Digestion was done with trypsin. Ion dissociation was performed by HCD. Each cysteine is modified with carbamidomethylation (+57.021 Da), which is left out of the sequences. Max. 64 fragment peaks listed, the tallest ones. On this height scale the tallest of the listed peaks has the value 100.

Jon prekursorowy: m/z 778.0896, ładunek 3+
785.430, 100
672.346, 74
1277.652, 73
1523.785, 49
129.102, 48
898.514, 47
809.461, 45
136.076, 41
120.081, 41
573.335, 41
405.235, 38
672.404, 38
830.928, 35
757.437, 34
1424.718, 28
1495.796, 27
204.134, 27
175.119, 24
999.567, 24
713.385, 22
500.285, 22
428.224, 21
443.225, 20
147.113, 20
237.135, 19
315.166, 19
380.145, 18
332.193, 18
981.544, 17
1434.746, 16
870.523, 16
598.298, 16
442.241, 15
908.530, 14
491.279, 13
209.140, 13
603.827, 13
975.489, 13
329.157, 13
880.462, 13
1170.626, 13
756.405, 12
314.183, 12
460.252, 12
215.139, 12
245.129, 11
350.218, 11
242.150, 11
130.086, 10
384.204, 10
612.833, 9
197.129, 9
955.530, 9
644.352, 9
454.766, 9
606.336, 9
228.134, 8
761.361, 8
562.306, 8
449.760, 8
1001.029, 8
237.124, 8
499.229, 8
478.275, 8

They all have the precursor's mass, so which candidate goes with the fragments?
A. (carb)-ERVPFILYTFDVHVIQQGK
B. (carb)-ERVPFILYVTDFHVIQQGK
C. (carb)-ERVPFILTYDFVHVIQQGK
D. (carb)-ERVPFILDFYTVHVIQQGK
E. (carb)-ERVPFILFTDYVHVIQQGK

Chosen: C ((carb)-ERVPFILTYDFVHVIQQGK).

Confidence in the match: 99%
Peak identities: 120.08 [immonium F], 129.10 [y1-H2O], 130.09 [y1-NH3], 136.08 [immonium Y], 147.11 [y1], 197.13 [internal VP], 204.13 [y2], 209.14 [internal VH-CO], 215.14 [internal LT], 237.14 [internal VH], 242.15 [internal IQ], 245.13 [internal PF], 314.18 [y3-H2O], 315.17 [y3-NH3], 329.16 [b2], 332.19 [y3], 350.22 [internal HVI], 380.15 [internal TYD], 384.20 [internal FVH], 405.24 [y7²⁺], 428.22 [b3], 442.24 [y4-H2O], 443.23 [y4-NH3], 449.76 [b7²⁺], 454.77 [y8²⁺], 460.25 [y4], 478.28 [internal HVIQ], 491.28 [b8-H2O²⁺], 499.23 [internal DFVH], 500.29 [b8²⁺], 573.34 [y5], 644.35 [a5], 672.35 [b5], 672.40 [y6], 757.44 [a6], 785.43 [b6], 809.46 [y7], 830.93 [b13²⁺], 870.52 [a7], 880.46 [b14²⁺], 898.51 [b7], 908.53 [y8], 981.54 [b8-H2O], 999.57 [b8], 1001.03 [b16²⁺], 1170.63 [y10], 1277.65 [b10], 1424.72 [b11], 1434.75 [y12], 1495.80 [a12], 1523.79 [b12]